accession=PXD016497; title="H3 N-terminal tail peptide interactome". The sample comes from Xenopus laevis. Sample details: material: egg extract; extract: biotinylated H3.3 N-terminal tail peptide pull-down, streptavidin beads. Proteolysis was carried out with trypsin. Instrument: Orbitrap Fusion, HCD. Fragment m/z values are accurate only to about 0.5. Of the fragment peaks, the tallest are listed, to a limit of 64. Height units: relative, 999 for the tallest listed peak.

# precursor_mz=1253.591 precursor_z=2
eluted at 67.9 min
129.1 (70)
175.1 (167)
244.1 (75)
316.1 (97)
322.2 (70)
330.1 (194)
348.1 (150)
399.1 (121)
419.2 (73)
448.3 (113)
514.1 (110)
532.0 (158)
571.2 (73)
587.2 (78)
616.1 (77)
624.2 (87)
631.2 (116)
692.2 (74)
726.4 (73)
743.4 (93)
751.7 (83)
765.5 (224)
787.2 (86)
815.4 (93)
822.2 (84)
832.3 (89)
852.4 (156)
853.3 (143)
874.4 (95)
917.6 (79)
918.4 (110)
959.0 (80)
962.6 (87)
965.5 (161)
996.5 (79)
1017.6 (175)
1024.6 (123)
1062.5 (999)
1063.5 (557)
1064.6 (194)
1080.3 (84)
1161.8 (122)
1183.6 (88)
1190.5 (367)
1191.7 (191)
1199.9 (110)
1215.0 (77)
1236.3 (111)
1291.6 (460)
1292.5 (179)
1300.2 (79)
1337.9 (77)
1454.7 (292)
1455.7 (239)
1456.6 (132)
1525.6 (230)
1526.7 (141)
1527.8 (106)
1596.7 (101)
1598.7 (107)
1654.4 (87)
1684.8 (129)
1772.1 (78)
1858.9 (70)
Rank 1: MSEVTTSSSAAYTQPLSSNEIFR (high)
Theoretical neutral mass: 2505.1693 Da; Intensity explained: 53%; Cleavages seen: 12 of 22; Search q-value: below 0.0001; Taxon: Xenopus laevis; Order not fixed by the main ion series: M1-E3, V4-S9, S18-I21
Assigned peaks: {"175.1": "y1+", "322.2": "y2+", "330.1": "b3-H2O+", "348.1": "b3+", "419.2": "a4+", "631.2": "b6-H2O+", "765.5": "y6+", "852.4": "y7+", "965.5": "y8+", "1062.5": "y9+", "1063.5": "y9+ isotope", "1080.3": "y20++", "1190.5": "y10+", "1291.6": "y11+", "1292.5": "y11+ isotope", "1454.7": "y12+", "1455.7": "y12+ isotope", "1525.6": "y13+", "1526.7": "y13+ isotope", "1596.7": "y14+"}